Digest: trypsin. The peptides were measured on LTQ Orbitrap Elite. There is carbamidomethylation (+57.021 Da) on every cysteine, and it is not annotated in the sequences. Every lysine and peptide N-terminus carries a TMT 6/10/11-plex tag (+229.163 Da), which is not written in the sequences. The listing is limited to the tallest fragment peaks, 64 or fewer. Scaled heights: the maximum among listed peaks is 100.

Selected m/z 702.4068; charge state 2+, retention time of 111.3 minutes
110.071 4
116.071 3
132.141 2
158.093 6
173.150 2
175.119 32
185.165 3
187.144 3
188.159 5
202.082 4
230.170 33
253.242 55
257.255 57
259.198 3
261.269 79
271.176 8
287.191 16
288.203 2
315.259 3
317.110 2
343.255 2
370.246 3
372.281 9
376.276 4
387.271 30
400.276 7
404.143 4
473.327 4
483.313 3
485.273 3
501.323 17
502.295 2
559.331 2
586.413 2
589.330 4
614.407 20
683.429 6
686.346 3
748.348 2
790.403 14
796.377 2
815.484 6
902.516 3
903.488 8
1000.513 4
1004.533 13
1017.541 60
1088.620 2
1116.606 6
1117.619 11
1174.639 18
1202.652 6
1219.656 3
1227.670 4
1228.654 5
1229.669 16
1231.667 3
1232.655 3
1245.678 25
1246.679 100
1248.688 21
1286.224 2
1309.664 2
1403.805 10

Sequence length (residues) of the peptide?
11 amino acid residues.

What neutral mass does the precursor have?
M = (m/z − 1.00728) × 2 = 1402.799 Da.

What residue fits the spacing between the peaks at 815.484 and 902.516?
Delta = 87.032; match: serine (S) (residue mass 87.032).

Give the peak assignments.
175.12 (y1), 288.20 (y2), 387.27 (y3), 502.30 (y4), 589.33 (y5), 790.40 (y7), 903.49 (y8), 1004.53 (y9), 1117.62 (y10), 287.19 (b1), 400.28 (b2), 501.32 (b3), 614.41 (b4), 815.48 (b6), 902.52 (b7), 1017.54 (b8), 1116.61 (b9), 158.09 (y1-NH3), 271.18 (y2-NH3), 370.25 (y3-NH3), 485.27 (y4-NH3), 686.35 (y6-NH3), 483.31 (b3-H2O), 683.43 (b5-H2O), 1000.51 (b8-NH3), 259.20 (a1), 372.28 (a2), 473.33 (a3), 586.41 (a4), 1088.62 (a9), 1403.81 (p), 202.08 (int(SN)), 317.11 (int(NSD)), 404.14 (int(SNSD)), 230.17 (cleaved tag)

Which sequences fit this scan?
GLTLSNSDVIR
Probability: 0.99

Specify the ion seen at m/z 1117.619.
The ion y10 gives the peak at m/z 1117.619; it corresponds to the last 10 residues (LTLSNSDVIR), charge 1+.

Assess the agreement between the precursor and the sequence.
Theoretical m/z = 702.4064, thus error = +0.5 ppm.

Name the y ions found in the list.
y1, y2, y3, y4, y5, y7, y8, y9 and y10.